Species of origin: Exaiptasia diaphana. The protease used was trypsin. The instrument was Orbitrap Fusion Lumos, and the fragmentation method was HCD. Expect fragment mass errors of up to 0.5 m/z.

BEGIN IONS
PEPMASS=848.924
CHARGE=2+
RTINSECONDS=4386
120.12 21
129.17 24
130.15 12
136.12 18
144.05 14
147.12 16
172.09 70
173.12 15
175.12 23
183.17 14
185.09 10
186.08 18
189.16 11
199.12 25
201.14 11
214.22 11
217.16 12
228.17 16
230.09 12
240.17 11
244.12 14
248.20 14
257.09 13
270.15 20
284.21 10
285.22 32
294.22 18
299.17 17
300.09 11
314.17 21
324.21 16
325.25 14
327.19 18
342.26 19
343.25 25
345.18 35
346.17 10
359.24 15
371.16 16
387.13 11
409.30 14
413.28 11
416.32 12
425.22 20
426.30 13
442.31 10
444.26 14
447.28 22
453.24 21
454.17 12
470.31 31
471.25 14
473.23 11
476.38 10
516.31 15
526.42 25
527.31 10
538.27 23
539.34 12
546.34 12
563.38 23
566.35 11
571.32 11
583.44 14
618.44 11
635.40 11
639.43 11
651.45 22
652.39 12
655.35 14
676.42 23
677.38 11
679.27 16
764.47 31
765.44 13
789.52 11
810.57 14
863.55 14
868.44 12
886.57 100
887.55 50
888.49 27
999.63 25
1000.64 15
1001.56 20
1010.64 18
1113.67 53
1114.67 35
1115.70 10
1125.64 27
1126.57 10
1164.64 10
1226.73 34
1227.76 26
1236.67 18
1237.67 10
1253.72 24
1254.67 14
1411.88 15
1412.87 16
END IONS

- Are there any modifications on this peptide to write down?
  No reportable modification.

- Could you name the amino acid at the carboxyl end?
  K = lysine.

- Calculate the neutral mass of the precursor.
  Taking the proton mass 1.00728 off the m/z and then multiplying by 2 gives 1695.833 Da.

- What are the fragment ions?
  b4 = 345.18, y6 = 764.47, y9 = 1125.64, b2-H2O = 199.12, y10 = 1253.72, y1-H2O = 129.17, y4 = 538.27, y9++ = 563.38, y5 = 651.45, Imm-F = 120.12, b3-H2O = 270.15, y8 = 1010.64, y10-NH3 = 1236.67, y2 = 294.22, b4-H2O = 327.19, y1 = 147.12, y7 = 863.55, y10 isotope = 1254.67, b5 = 444.26, y3 = 409.30, y6 isotope = 765.44, a5 = 416.32, b2 = 217.16, y5 isotope = 652.39, a2 = 189.16, y9 isotope = 1126.57, y10-NH3 isotope = 1237.67

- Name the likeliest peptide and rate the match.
  DTAGVQDFVLLEDFK
Match probability: 99%

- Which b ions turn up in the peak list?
  b2, b4 and b5.